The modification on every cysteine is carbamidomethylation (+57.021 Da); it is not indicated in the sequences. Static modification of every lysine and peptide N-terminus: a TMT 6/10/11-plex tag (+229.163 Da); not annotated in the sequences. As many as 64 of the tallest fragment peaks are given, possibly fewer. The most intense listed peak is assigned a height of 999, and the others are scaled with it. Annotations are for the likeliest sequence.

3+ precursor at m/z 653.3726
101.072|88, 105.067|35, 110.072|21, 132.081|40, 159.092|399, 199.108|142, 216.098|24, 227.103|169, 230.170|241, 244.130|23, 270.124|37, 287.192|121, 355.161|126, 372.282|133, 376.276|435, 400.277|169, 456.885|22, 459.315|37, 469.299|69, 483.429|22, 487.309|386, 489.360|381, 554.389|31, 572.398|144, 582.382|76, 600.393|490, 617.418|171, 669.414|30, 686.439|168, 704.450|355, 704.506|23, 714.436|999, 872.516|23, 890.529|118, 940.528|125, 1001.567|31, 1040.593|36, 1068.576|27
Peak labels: 376.276 y1+; 489.360 y2+; 617.418 y3+; 704.450 y4+; 890.529 y5+; 287.192 b1+; 400.277 b2+; 487.309 b3+; 600.393 b4+; 714.436 b5+; 940.528 b7+; 686.439 y4-H2O+; 872.516 y5-H2O+; 1001.567 y6-NH3+; 469.299 b3-H2O+; 582.382 b4-H2O+; 372.282 a2+; 459.315 a3+; 572.398 a4+; 199.108 PE-CO internal; 216.098 SQ internal; 227.103 PE internal; 355.161 PEQ internal; 101.072 imm. Q; 159.092 imm. W; 230.170 whole tag
Proposed sequence: GISLNPEQWSQLK
Confidence: 99%
Mods: only the fixed ones
Molecular formula: C83[13C]8H146N20[15N]2O25
Theoretical neutral mass: 1957.1039 Da
Error: -4.0 ppm
Taxon: Danio rerio
Measured neutral mass: 1957.096 Da
Stretches of unproven order: P6-E7

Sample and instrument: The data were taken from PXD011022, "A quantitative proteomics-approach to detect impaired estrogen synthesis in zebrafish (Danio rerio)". Organism of origin: Danio rerio. Sample conditions: material: testis; time: 21 days exposure. The protease used was trypsin. Acquisition was done on Q Exactive.